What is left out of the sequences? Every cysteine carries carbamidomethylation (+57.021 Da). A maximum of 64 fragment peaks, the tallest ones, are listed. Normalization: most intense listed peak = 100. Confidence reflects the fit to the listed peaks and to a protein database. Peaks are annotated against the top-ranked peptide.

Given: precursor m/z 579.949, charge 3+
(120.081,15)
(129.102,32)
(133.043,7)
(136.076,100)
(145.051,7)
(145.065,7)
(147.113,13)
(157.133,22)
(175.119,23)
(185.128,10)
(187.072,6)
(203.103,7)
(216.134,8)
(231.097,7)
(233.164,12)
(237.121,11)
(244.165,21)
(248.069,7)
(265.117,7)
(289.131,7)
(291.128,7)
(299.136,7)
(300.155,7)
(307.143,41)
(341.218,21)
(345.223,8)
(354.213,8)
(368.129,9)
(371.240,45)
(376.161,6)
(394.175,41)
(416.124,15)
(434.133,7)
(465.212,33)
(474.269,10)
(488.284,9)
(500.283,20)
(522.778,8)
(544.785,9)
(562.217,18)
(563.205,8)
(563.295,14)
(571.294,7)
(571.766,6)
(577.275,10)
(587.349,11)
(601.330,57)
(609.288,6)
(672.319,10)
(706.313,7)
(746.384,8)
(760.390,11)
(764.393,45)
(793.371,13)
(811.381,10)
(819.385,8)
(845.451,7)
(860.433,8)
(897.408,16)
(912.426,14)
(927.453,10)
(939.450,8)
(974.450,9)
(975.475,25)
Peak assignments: y1 +R 175.119 | y3 +PV 371.240 | y4 +E 500.283 | y5 +T 601.330 | y6 +Y 764.393 | y7 +Y 927.453 | b2 +SK 216.134 | b5 +TEY 609.288 | b7 +TT 811.381 | b8 +Y 974.450 | y3-NH3 354.213 | y6-H2O 746.384 | b3-NH3 300.155 | b7-H2O 793.371 | immonium Y 136.076
Hits:
  SKTEYTTYYTEPVR (prob. 99%)
Modifications: none | Protein match: Uncharacterized protein (PSYICH_LOCUS8518, A0A9P0GG61) | Measured neutral mass: 1736.825 Da

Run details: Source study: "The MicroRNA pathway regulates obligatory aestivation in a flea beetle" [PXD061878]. Origin (species): Psylliodes chrysocephalus. Recorded for this sample: material: whole body, adult females (pool of 4). Proteins were proteolysed with trypsin. The measurements used Q Exactive as the mass spectrometer and HCD for fragmentation.